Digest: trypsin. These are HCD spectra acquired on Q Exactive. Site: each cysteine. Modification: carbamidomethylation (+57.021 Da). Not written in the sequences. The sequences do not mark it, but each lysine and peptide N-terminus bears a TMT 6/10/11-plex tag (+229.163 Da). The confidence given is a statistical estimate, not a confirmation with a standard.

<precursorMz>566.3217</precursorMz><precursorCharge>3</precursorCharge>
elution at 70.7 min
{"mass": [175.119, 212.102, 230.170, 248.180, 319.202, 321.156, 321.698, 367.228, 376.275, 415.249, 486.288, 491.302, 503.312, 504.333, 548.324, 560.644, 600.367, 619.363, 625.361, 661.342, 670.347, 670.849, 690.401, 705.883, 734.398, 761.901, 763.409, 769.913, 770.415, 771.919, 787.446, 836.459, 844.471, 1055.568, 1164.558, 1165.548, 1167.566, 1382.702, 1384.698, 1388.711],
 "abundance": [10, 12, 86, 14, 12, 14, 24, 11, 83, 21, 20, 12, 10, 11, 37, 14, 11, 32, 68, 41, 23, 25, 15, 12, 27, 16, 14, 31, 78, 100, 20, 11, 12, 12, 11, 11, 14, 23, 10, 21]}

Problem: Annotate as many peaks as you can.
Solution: [(212.102, "internal PN"), (230.170, "cleaved tag"), (321.698, "b5++"), (376.275, "y1"), (415.249, "b3"), (486.288, "b4"), (491.302, "y2"), (548.324, "y3"), (560.644, "precursor-NH3+++"), (619.363, "y4"), (625.361, "b5-NH3"), (661.342, "b13++"), (690.401, "y5"), (705.883, "y13++"), (770.415, "y6-NH3"), (787.446, "y6"), (836.459, "b7-NH3"), (844.471, "y7"), (1055.568, "y9")]

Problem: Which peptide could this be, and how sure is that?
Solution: GGAARPNGPAAGN(+0.98)K (prob. 99%)

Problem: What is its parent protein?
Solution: Ras-related protein Rab-5C (RAB5C, P51148), residues 5 to 18.

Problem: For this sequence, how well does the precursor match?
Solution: Theoretical m/z 566.3213; mass error +0.6 ppm.

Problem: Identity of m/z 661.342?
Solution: The peak at m/z 661.342 is assigned to b13++, which represents the first 13 residues (GGAARPNGPAAGN), charge 2+.